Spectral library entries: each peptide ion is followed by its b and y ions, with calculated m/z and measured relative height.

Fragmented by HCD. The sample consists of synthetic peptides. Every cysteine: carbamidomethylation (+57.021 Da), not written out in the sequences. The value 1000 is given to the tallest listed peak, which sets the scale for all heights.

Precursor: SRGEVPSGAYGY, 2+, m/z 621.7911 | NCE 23
841.416[1000] [b9+]  529.273[760] [b5+]
1004.480[660] [b10+]  239.103[550] [y2+]
714.309[550] [y7+]  531.254[420] [b11++]
402.166[360] [y3+]  421.212[310] [b9++]
502.743[290] [b10++]  1061.501[260] [b11+]
182.081[240] [y1+]  770.379[110] [b8+]
713.358[70] [b7+]  430.204[60] [b4+]
385.693[40] [b8++]  626.326[30] [b6+]
473.203[20] [y4+]  244.140[10] [b2+]
617.257[10] [y6+]

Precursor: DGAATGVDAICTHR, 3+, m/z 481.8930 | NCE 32
173.056[1000] [b2+]  573.256[900] [y4+]
872.404[790] [y7+]  244.093[600] [b3+]
686.340[410] [y5+]  757.377[380] [y6+]
514.751[340] [y9++]  565.275[310] [y10++]
413.226[240] [y3+]  436.706[230] [y7++]
175.119[220] [y1+]  1028.494[160] [y9+]
600.793[150] [y11++]  486.240[140] [y8++]
312.178[120] [y2+]  379.192[120] [y6++]
287.132[70] [y4++]  315.130[70] [b4+]
343.674[70] [y5++]  971.473[60] [y8+]
416.178[20] [b5+]  636.312[20] [y12++]
1129.542[20] [y10+]

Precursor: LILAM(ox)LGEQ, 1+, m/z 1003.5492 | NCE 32
558.332[1000] [b5+]  411.297[770] [b4+]
340.259[600] [b3+]  227.175[590] [b2+]
446.225[550] [y4+]  147.076[490] [y1+]
593.260[320] [y5+]  333.140[290] [y3+]
664.297[260] [y6+]  671.416[250] [b6+]
777.381[150] [y7+]  276.119[100] [y2+]

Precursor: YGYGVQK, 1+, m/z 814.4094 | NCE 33
275.171[1000] [y2+]  441.177[872] [b4+]
431.261[820] [y4+]  594.325[513] [y5+]
540.245[372] [b5+]  374.240[333] [y3+]
651.346[333] [y6+]  221.092[282] [b2+]
384.155[244] [b3+]  668.304[244] [b6+]
147.113[128] [y1+]

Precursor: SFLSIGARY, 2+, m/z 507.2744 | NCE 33
666.357[1000] [y6+]  779.441[680] [y7+]
235.108[510] [b2+]  466.241[440] [y4+]
579.325[300] [y5+]  182.081[80] [y1+]
348.192[70] [b3+]  409.219[40] [y3+]
435.224[30] [b4+]  338.182[10] [y2+]

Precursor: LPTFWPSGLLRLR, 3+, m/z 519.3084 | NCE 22
673.391[1000] [y11++]  549.333[454] [y9++]
622.867[364] [y10++]  721.917[364] [y12++]
456.293[273] [y8++]  211.144[182] [b2+]

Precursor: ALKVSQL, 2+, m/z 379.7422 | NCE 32
132.102[1000] [y1+]  574.356[810] [y5+]
412.292[580] [b4+]  185.128[400] [b2+]
499.324[280] [b5+]  313.223[250] [b3+]
347.193[180] [y3+]  627.382[160] [b6+]
260.160[110] [y2+]  687.440[100] [y6+]

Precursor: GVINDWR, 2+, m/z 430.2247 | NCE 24
703.352[1000] [y5+]  590.268[830] [y4+]
361.198[450] [y2+]  352.180[260] [y5++]
157.097[200] [b2+]  476.225[170] [y3+]
270.181[60] [b3+]  175.119[40] [y1+]